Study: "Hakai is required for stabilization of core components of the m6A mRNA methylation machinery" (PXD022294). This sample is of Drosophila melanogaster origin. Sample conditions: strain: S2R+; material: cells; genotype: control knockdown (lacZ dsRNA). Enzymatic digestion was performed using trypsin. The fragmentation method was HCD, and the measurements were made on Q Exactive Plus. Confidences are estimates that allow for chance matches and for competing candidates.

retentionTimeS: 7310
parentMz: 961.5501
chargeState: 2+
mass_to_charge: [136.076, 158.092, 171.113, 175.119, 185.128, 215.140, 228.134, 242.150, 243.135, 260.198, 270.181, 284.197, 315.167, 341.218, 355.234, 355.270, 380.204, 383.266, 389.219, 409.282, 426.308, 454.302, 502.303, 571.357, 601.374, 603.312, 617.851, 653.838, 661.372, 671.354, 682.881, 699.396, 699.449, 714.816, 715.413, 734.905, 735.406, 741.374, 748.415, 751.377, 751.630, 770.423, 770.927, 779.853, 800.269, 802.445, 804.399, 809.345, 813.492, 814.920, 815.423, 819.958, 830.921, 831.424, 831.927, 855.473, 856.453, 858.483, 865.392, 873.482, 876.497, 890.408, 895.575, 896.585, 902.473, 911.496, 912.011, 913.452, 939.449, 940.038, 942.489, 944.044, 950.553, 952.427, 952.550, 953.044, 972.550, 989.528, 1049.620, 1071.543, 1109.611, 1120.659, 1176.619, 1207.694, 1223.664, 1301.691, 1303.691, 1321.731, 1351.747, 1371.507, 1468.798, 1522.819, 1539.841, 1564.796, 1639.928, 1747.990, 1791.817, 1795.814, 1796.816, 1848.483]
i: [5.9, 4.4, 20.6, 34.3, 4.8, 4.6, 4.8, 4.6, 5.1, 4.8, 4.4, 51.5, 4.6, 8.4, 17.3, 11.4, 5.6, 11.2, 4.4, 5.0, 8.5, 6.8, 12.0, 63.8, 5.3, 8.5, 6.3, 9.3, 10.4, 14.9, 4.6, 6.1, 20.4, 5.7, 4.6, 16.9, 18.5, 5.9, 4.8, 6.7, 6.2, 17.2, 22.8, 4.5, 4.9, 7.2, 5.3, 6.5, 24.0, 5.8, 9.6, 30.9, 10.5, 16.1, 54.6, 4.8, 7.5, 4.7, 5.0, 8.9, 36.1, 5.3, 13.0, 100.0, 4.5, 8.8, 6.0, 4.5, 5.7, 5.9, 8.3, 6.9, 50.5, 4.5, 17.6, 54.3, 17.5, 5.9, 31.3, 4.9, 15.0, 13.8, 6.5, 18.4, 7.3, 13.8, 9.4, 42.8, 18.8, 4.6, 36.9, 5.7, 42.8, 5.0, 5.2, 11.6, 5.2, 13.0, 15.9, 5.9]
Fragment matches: 175.119 y1, 571.357 y5, 699.449 y6, 813.492 y7, 950.553 y8, 1049.620 y9, 1120.659 y10, 1207.694 y11, 1321.731 y12, 661.372 y12(2+), 1468.798 y13, 734.905 y13(2+), 1539.841 y14, 770.423 y14(2+), 819.958 y15(2+), 876.497 y16(2+), 912.011 y17(2+), 171.113 b2, 284.197 b3, 383.266 b4, 454.302 b5, 601.374 b6, 715.413 b7, 802.445 b8, 873.482 b9, 972.550 b10, 1109.611 b11, 1223.664 b12, 1351.747 b13, 1747.990 b17, 158.092 y1-NH3, 1522.819 y14-NH3, 855.473 b9-H2O, 856.453 b9-NH3, 355.270 a4, 426.308 a5, 952.550 p-H2O(2+), 953.044 p-NH3(2+), 185.128 internal-AL, 355.234 internal-ALVA, 380.204 internal-HNK, 735.406 y13(2+) 13C, 770.927 y14(2+) 13C
Ranked matches:
* VALVAFNSAVHNKPSLVR, 0.99
PTMs: none
Molecular formula: C87H144N26O23
Theoretical neutral mass: 1921.0898 Da
Share of listed intensity explained: 62%
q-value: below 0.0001